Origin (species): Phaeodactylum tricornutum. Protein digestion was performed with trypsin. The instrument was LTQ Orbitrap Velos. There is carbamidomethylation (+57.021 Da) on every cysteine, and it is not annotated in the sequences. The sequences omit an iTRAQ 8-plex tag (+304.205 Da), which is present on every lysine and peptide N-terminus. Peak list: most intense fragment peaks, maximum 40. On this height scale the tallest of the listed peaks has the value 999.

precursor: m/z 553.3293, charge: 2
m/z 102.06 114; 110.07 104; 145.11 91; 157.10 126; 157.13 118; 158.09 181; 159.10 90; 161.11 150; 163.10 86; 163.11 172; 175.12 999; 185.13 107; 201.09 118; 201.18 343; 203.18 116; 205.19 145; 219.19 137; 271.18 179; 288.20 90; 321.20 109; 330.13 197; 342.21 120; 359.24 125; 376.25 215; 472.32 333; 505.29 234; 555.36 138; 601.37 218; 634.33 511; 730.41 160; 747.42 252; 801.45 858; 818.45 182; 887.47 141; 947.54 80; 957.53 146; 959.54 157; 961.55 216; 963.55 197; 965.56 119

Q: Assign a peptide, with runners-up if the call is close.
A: AEQ[Deamidated]LAIR, probability 0.99

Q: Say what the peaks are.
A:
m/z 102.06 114 [imm(E)]; 110.07 104 [n/a]; 145.11 91 [n/a]; 157.10 126 [n/a]; 157.13 118 [internal-LA-CO]; 158.09 181 [y1-NH3]; 159.10 90 [n/a]; 161.11 150 [n/a]; 163.10 86 [n/a]; 163.11 172 [n/a]; 175.12 999 [y1]; 185.13 107 [internal-LA]; 201.09 118 [n/a]; 201.18 343 [n/a]; 203.18 116 [n/a]; 205.19 145 [n/a]; 219.19 137 [n/a]; 271.18 179 [y2-NH3]; 288.20 90 [y2]; 321.20 109 [n/a]; 330.13 197 [n/a]; 342.21 120 [y3-NH3]; 359.24 125 [y3]; 376.25 215 [b1]; 472.32 333 [y4]; 505.29 234 [b2]; 555.36 138 [n/a]; 601.37 218 [y5]; 634.33 511 [b3]; 730.41 160 [y6]; 747.42 252 [b4]; 801.45 858 [n/a]; 818.45 182 [b5]; 887.47 141 [n/a]; 947.54 80 [n/a]; 957.53 146 [n/a]; 959.54 157 [n/a]; 961.55 216 [n/a]; 963.55 197 [n/a]; 965.56 119 [n/a]